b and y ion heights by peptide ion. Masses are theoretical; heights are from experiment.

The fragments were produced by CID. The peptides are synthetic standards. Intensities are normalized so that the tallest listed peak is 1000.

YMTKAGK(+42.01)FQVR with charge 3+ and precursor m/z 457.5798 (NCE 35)
275.161	10 y4++
295.111	70 b2+
402.246	40 y3+
411.713	20 b7++
488.290	40 y8++
538.814	1000 y9++
549.314	40 y4+
595.291	40 b5+
604.334	240 y10++
847.478	10 y7+

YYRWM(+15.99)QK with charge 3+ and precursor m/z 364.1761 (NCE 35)
147.113	40 y1+
242.121	40 b3++
275.171	20 y2+
304.647	10 y4++
327.134	80 b2+
335.161	20 b4++
382.697	580 y5++
408.679	20 b5++
422.207	40 y3+
464.229	1000 y6++
472.708	30 b6++
483.235	20 b3+
608.286	20 y4+

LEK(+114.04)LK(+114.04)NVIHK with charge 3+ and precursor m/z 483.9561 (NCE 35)
147.113	40 y1+
199.132	10 y3++
243.134	160 b2+
248.666	20 y4++
284.172	80 y2+
305.687	20 y5++
397.256	200 y3+
420.751	210 b5++
426.756	210 y6++
477.772	1000 b6++
496.324	110 y4+
527.306	90 b7++
583.848	40 b8++
598.356	190 b4+
604.367	930 y8++
610.367	300 y5+
652.378	310 b9++
668.888	440 y9++
840.494	30 b5+
852.505	20 y6+
1053.605	10 b7+
1166.689	10 b8+

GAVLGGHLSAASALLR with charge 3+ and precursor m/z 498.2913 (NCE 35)
175.119	20 y1+
228.134	170 b3+
280.182	50 y5++
288.203	100 y2+
296.664	20 b7++
315.700	60 y6++
341.218	220 b4+
351.219	20 y7++
396.722	70 b9++
398.240	40 b5+
401.287	250 y3+
432.240	120 b10++
455.261	310 b6+
467.759	390 b11++
472.324	170 y4+
511.275	180 b12++
546.793	170 b13++
548.317	100 y11++
559.356	250 y5+
576.828	1000 y12++
592.320	10 b7+
603.336	190 b14++
630.393	90 y6+
633.370	450 y13++
659.878	100 b15++
682.904	100 y14++
701.430	60 y7+
792.436	30 b9+
863.473	50 b10+
934.510	30 b11+

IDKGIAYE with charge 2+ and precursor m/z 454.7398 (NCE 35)
148.060	380 y1+
207.621	110 b4++
229.118	200 b2+
299.682	10 b6++
311.124	790 y2+
340.684	10 y6++
357.213	50 b3+
381.213	70 b7++
382.161	440 y3+
398.198	40 y7++
414.235	30 b4+
495.245	10 y4+
527.319	700 b5+
552.266	80 y5+
598.356	750 b6+
680.361	560 y6+
761.419	1000 b7+
795.388	390 y7+

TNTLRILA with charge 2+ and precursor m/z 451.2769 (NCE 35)
203.139	79 y2+
216.098	263 b2+
317.146	79 b3+
350.211	132 b6++
406.753	1000 b7++
472.324	105 y4+
585.408	184 y5+
586.331	158 b5+
686.456	500 y6+
699.415	290 b6+
812.499	53 b7+